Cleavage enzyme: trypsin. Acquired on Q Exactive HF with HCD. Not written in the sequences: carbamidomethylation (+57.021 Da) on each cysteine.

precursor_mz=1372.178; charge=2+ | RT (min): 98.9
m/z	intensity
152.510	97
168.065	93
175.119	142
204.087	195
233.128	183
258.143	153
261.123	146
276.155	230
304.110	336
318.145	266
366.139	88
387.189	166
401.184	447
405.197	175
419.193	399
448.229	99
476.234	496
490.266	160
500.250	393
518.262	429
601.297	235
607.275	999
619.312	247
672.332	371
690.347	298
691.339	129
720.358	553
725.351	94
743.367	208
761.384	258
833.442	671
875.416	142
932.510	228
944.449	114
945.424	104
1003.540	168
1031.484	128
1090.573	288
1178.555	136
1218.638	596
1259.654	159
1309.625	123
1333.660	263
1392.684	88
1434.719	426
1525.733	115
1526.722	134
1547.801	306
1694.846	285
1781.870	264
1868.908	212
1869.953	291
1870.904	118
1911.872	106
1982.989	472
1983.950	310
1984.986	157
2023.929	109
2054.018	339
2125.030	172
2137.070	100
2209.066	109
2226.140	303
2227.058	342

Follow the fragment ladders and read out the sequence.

The precursor, m/z 1372.178 with charge state 2+, has neutral mass 2742.341 Da.

Beginning at water plus a proton (19.018), read the y ions from the C-terminus:
y2 276.155: +257.137 = a gap consistent with E + K, or R + T
y3 405.197: +129.042 = E
y4 476.234: +71.037 = A
y5 607.275: +131.041 = M
y6 720.358: +113.083 = L/I
y7 833.442: +113.084 = L/I
y8 932.510: +99.068 = V
y9 1003.540: +71.030 = A
y10 1090.573: +87.033 = S
y ion 1218.638: +128.065 = a gap consistent with Q, or A + G
y ion 1333.660: +115.022 = D
y ion 1434.719: +101.059 = T
y ion 1547.801: +113.082 = L/I
y ion 1982.989: +435.188 = residues left unassigned
y ion 2054.018: +71.029 = A
Step from the final y ion to the whole peptide (MH+): 689.33 = residues left unassigned

b ladder, starting at 1.007 for a proton, read from the N-terminus:
b2 261.123: +260.116 = a gap consistent with L/I + M(+15.99), or P + Y
b3 318.145: +57.022 = G
b4 419.193: +101.048 = T
b5 518.262: +99.069 = V
b6 619.312: +101.050 = T
b7 690.347: +71.035 = A
b8 761.384: +71.037 = A
b9 875.416: +114.032 = N
b ion 1309.625: +434.209 = residues left unassigned
b ion 2137.070: +827.445 = residues left unassigned

From b 875.416, y 1547.801 and the neutral mass: 321.14 = residues left unassigned

What the steps support is <gap 260.116>GTVTAAN<gap 321.14>LTD<gap 128.065>SAVLLMAE<gap 257.137>; they leave the rest open. Read L as L or I.

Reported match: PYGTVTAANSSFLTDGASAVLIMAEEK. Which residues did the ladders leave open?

Gap 260.116 -> PY (260.116)
Gap 321.14 -> SSF (321.132)
Gap 128.065 -> GA (128.059)
Gap 257.137 -> EK (257.138)
The peptide's calculated mass is 2742.342 Da.

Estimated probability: 99%
Identified fragments:
  607.275 y5
  833.442 y7
  1218.638 y12
  720.358 y6
  476.234 y4
  1982.989 y19
  401.184 b4-H2O
  518.262 b5
  1434.719 y14
  419.193 b4
  500.250 b5-H2O
  672.332 b7-H2O
  2054.018 y20
  1547.801 y15
  690.347 b7
  1090.573 y10
  1694.846 y16
  318.145 b3
  1781.870 y17
  1333.660 y13
  761.384 b8
  619.312 b6
  601.297 b6-H2O
  276.155 y2
  932.510 y8
  1868.908 y18
  743.367 b8-H2O
  233.128 a2
  405.197 y3
  2125.030 y21
  1003.540 y9
  387.189 y3-H2O
  490.266 a5
  258.143 y2-H2O
  261.123 b2
  875.416 b9
  1178.555 b12-H2O
  1031.484 b11-H2O
  1309.625 b13
  1525.733 b15
  944.449 b10-H2O
  2209.066 y22-NH3
  945.424 b10-NH3
  2137.070 b22
  1392.684 b14-H2O